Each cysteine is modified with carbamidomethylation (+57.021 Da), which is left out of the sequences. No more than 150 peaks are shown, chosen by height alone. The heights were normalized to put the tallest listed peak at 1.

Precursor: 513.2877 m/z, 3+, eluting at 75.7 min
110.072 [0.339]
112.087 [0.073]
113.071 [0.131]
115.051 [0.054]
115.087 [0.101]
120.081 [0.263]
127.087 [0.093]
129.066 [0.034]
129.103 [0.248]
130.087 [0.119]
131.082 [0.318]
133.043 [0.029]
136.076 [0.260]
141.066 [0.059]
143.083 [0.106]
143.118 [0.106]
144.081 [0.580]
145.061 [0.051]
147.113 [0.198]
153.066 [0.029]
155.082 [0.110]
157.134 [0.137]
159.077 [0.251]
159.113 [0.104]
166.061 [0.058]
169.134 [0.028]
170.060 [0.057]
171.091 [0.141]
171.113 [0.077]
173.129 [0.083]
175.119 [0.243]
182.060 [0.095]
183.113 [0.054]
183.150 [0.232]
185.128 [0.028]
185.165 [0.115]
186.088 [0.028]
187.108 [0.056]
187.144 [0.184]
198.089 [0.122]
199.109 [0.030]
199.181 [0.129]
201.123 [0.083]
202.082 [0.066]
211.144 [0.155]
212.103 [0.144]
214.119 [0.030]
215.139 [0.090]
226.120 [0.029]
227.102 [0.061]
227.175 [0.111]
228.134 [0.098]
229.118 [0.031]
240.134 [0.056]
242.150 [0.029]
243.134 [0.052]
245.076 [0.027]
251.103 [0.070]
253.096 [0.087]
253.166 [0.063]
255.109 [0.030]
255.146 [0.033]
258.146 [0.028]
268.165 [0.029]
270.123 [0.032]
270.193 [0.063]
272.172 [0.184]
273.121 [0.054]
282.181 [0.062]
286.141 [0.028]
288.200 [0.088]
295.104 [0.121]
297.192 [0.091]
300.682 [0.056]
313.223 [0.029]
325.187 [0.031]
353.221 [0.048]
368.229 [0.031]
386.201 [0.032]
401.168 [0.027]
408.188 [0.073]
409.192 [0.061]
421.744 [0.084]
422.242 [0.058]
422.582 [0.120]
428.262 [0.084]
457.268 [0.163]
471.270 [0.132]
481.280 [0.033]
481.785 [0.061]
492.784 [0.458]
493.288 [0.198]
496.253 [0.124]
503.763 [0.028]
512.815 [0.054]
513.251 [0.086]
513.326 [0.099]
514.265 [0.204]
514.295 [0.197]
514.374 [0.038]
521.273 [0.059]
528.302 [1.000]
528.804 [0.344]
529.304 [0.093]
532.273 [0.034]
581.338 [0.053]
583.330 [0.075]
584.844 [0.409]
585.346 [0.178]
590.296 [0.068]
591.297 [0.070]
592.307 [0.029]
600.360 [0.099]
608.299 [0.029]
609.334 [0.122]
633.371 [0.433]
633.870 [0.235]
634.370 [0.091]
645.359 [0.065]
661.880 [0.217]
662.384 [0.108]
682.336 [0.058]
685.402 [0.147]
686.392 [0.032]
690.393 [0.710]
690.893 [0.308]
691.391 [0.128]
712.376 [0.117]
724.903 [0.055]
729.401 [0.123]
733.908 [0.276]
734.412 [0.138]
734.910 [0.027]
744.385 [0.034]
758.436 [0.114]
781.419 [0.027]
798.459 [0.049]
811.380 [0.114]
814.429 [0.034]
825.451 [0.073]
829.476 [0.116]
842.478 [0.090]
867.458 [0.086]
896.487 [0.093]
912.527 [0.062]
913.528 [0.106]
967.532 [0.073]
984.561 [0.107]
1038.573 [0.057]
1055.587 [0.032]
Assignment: ASGGPLAAALEATRPR
Estimated confidence: 99%
Runners-up: none found
Modifications: none; Calculated mass: 1536.8372 Da; Error: +2.6 ppm; Explained intensity: 55%; Bonds covered: 13 of 15; Order not fixed by the main ion series: A12-R14
Peaks accounted for:
112.087,imm R-NH3
115.051,GG internal
115.087,AA-CO internal
127.087,GP-CO internal
131.082,a2
141.066,b2-H2O
143.083,AA internal
145.061,SG internal
155.082,GP internal
157.134,LA-CO internal
159.077,b2
175.119,y1
183.150,PL-CO internal
185.128,LA internal
198.089,b3-H2O
202.082,SGG internal
211.144,PL internal
212.103,GGP internal
214.119,AAA internal
215.139,LE-CO internal
243.134,LE internal
255.109,b4-H2O
255.146,y2-NH3
268.165,GPL internal
272.172,y2
273.121,b4
282.181,PLA internal
300.682,y5^2
325.187,GGPL internal
353.221,PLAA internal
421.744,y7^2
422.242,y7^2 M+1
457.268,y8^2
492.784,y9^2
493.288,y9^2 M+1
528.302,y10^2
528.804,y10^2 M+1
529.304,y10^2 M+2
583.330,y5-NH3
584.844,y11^2
585.346,y11^2 M+1
600.360,y5
633.371,y12^2
633.870,y12^2 M+1
634.370,y12^2 M+2
661.880,y13^2
662.384,y13^2 M+1
690.393,y14^2
690.893,y14^2 M+1
691.391,y14^2 M+2
712.376,y6-NH3
724.903,y15-H2O^2
729.401,y6
733.908,y15^2
734.412,y15^2 M+1
734.910,y15^2 M+2
825.451,y7-NH3
842.478,y7
913.528,y8
967.532,y9-NH3
984.561,y9
1038.573,y10-NH3

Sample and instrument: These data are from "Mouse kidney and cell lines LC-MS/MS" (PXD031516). The material is from Mus musculus. Conditions of this sample: genotype: wild type. Digestion was done with trypsin. Peptide fragmentation: HCD.